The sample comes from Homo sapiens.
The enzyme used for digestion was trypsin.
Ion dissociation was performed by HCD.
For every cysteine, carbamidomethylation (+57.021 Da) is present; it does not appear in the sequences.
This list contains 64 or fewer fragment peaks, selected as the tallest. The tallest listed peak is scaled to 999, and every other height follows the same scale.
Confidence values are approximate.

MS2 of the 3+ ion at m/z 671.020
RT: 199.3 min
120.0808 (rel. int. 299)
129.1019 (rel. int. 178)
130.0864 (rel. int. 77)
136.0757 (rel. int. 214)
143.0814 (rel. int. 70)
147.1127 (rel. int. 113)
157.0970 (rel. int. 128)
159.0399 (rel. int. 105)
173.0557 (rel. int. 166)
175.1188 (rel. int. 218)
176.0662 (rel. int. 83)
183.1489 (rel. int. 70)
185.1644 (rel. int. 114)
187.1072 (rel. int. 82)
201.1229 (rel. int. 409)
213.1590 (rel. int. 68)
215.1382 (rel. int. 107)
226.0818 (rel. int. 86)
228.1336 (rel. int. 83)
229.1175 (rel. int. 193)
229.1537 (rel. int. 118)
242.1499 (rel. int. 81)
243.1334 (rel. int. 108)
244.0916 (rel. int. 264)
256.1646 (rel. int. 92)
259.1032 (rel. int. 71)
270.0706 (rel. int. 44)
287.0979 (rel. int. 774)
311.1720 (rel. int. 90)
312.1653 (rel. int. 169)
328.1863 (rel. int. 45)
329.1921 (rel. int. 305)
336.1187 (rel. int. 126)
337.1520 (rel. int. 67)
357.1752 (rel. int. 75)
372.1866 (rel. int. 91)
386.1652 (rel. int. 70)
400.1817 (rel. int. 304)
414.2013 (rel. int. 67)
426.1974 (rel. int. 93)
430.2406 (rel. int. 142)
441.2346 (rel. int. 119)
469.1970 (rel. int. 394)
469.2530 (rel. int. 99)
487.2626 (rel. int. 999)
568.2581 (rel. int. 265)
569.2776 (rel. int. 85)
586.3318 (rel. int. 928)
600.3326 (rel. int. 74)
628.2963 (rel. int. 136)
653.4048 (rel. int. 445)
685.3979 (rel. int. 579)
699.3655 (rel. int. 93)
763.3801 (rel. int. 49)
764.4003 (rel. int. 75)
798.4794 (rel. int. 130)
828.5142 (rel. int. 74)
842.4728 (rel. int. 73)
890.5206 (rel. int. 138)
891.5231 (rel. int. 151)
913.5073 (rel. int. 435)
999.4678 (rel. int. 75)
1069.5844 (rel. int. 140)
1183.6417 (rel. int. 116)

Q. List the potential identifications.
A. (carb)-DQLSVLENGVDIVVGTPGR (0.99)

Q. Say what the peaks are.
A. 175.1188 [y(1) +R]; 329.1921 [y(3) +PG]; 430.2406 [y(4) +T]; 487.2626 [y(5) +G]; 586.3318 [y(6) +V]; 685.3979 [y(7) +V]; 798.4794 [y(8) +I]; 913.5073 [y(9) +D]; 1183.6417 [y(12) +NGV]; 159.0399 [b(1) +(carb)-D]; 287.0979 [b(2) +Q]; 400.1817 [b(3) +L]; 699.3655 [b(6) +SVL]; 999.4678 [b(9) +ENG]; 312.1653 [y(3)-NH3]; 469.2530 [y(5)-H2O]; 270.0706 [b(2)-NH3]; 259.1032 [a(2)]; 372.1866 [a(3)]; 129.1019 [GV-CO internal]; 157.0970 [GV internal]; 185.1644 [VL-CO internal]; 187.1072 [SV internal]; 201.1229 [LS internal]; 213.1590 [VL internal]; 215.1382 [LE-CO internal]; 226.0818 [EN-H2O internal]; 229.1175 [DI internal]; 242.1499 [QL internal]; 243.1334 [LE internal]; 244.0916 [EN internal]; 256.1646 [VVG internal]; 328.1863 [VDI internal]; 357.1752 [LEN internal]; 386.1652 [NGVD internal]

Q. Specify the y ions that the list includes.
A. y1, y3, y4, y5, y6, y7, y8, y9 and y12.

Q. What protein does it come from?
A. ATP-dependent RNA helicase DDX1 (DDX1, Q92499), residues 331 to 349.

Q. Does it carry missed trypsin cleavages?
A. Zero.

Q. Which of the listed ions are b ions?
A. b1, b2, b3, b6 and b9.